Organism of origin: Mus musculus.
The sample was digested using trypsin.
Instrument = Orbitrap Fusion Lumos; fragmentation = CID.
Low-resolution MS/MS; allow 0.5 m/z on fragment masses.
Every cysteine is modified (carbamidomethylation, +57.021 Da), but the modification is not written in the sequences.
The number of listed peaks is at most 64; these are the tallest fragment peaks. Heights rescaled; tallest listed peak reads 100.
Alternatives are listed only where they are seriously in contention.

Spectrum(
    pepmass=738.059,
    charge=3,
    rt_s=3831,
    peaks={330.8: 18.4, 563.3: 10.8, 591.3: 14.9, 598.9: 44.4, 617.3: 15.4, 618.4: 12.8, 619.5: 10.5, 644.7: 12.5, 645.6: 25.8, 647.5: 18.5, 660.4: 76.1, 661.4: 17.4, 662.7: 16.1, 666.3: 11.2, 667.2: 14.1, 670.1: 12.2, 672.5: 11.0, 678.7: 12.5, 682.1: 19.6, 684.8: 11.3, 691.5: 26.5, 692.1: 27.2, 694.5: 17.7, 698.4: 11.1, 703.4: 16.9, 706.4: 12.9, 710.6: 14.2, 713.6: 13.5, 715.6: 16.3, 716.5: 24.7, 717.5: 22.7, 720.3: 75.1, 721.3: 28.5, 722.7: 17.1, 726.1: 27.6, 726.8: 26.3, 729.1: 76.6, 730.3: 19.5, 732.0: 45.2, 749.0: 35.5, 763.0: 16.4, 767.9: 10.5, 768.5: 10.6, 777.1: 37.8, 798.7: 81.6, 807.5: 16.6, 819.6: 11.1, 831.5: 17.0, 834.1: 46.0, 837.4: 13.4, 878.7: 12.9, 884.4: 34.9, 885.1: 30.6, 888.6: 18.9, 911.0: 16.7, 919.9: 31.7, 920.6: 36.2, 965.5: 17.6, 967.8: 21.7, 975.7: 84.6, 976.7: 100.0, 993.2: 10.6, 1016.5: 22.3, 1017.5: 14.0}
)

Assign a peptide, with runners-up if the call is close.
LFIATAVDGKPEYFPTISSR
Probability correct: 99%
Lower-ranked matches: none close

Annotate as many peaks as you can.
[(563.3, "y5"), (598.9, "y10²⁺"), (617.3, "b6"), (660.4, "y6"), (661.4, "y6 M+1"), (691.5, "y12²⁺"), (698.4, "b7-H2O"), (703.4, "b13²⁺"), (716.5, "b7"), (732.0, "p-H2O³⁺"), (749.0, "y13²⁺"), (777.1, "b14²⁺"), (798.7, "y14²⁺"), (807.5, "y7"), (831.5, "b8"), (834.1, "y15²⁺"), (884.4, "y16²⁺"), (888.6, "b9"), (919.9, "y17²⁺"), (976.7, "y18²⁺"), (1016.5, "b10"), (1017.5, "b10 M+1")]

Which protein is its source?
Plexin-A4 (Plxna4, Q80UG2), residues 182 to 201.

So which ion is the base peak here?
For m/z 976.7, the assignment is y18²⁺: the last 18 residues (IATAVDGKPEYFPTISSR), charge 2+.

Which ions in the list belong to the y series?
y5, y6, y7, y10, y12, y13, y14, y15, y16, y17 and y18.

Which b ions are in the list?
b6, b7, b8, b9, b10, b13 and b14.